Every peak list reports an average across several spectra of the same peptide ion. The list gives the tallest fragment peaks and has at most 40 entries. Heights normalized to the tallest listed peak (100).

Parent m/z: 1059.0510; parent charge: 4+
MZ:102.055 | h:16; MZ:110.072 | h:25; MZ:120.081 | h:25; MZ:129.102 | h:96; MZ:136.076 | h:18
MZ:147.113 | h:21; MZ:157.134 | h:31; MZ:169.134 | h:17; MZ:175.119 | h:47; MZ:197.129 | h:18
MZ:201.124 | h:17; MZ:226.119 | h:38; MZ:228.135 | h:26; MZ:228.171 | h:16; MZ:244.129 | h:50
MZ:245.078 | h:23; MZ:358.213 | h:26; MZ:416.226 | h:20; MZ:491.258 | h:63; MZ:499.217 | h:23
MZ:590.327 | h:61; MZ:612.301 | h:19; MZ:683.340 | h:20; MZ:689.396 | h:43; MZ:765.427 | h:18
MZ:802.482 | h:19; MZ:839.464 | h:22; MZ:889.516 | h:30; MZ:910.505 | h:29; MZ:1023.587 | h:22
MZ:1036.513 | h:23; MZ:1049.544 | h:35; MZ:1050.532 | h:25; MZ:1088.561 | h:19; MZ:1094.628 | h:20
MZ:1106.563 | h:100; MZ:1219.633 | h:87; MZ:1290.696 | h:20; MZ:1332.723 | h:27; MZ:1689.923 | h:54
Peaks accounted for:
mz,ion
175.119,y(1)
491.258,y(5)
590.327,y(6)
689.396,y(7)
802.482,y(8)
889.516,y(9)
1049.544,y(10)
1106.563,y(11)
1290.696,y(13)
228.171,b(2)
839.464,b(8)
910.505,b(9)
1023.587,b(10)
1094.628,b(11)
416.226,y(4)-H2O
1088.561,y(11)-H2O
1689.923,b(18)-H2O
201.124,internal-SL
245.078,internal-DE
499.217,internal-PDSQA
612.301,internal-PDSQAI
102.055,immonium E
110.072,immonium H
1050.532,y(10) 13C
Leading candidate: VKPDSQAIALAAGASDVIGNAHIVDTLDEALAGC[+57.0215]SLVVGTSAR 0.90
Modifications: carbamidomethylation on C34 | Calculated monoisotopic mass: 4232.1747 Da | Matched intensity: 59% | Organism: Escherichia coli | Order not fixed by the main ion series: V1-K2, P3-I8, A12-A30, L31-A32, G39-A42

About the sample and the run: Sample source (organism): Escherichia coli. MS2 fragmentation method: HCD.